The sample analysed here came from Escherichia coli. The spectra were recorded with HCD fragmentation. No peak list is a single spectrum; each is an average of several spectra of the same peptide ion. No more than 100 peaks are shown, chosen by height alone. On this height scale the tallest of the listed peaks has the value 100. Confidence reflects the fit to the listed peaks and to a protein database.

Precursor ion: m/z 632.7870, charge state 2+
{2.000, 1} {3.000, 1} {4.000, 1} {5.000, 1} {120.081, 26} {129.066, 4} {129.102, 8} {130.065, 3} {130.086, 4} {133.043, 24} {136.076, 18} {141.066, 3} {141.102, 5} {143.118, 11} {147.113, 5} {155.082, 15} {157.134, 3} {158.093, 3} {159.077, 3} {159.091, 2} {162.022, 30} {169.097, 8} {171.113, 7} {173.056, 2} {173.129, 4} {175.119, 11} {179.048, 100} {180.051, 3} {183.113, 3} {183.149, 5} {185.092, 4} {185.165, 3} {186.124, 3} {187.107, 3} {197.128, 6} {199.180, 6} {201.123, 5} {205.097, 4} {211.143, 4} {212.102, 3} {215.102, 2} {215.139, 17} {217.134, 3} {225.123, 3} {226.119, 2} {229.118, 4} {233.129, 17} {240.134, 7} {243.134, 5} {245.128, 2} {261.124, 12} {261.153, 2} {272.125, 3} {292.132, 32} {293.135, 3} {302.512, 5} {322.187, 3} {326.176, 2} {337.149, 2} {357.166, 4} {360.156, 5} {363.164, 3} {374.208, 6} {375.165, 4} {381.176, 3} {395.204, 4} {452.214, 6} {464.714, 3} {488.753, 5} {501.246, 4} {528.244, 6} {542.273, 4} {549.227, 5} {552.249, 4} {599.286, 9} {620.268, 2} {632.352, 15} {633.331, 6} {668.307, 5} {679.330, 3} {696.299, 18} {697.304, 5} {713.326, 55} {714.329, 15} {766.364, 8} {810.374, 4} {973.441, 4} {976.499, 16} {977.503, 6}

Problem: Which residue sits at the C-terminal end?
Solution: Residue: cysteine (C).

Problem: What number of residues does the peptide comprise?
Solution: 11 amino acid residues.

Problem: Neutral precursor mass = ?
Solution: Taking the proton mass 1.00728 off the m/z and then multiplying by 2 gives 1263.559 Da.

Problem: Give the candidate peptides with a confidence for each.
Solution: {"FPDPAANPYLC(cam)": "99%"}

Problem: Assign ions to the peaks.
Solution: 120.081 -> immonium F, 133.043 -> immonium C(cam), 136.076 -> immonium Y, 141.102 -> int(PA-CO), 169.097 -> int(PA), 179.048 -> y(1), 180.051 -> y(1) isotope, 212.102 -> int(NP), 217.134 -> a(2), 233.129 -> int(PY-CO), 240.134 -> int(PAA), 245.128 -> b(2), 261.124 -> int(PY), 292.132 -> y(2), 293.135 -> y(2) isotope, 360.156 -> b(3), 374.208 -> int(PYL), 375.165 -> int(NPY), 381.176 -> int(PDPA), 452.214 -> int(PDPAA), 528.244 -> b(5), 552.249 -> y(4), 599.286 -> b(6), 696.299 -> b(7)-NH3, 697.304 -> b(7)-NH3 isotope, 713.326 -> b(7), 714.329 -> b(7) isotope, 810.374 -> b(8), 973.441 -> b(9)

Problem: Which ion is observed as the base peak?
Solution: The signal at m/z 179.048 is annotated y(1): the last residue (C), charge 1+.

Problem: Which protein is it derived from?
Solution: Glutamine synthetase (glnA, P0A9C5), residues 361 to 371.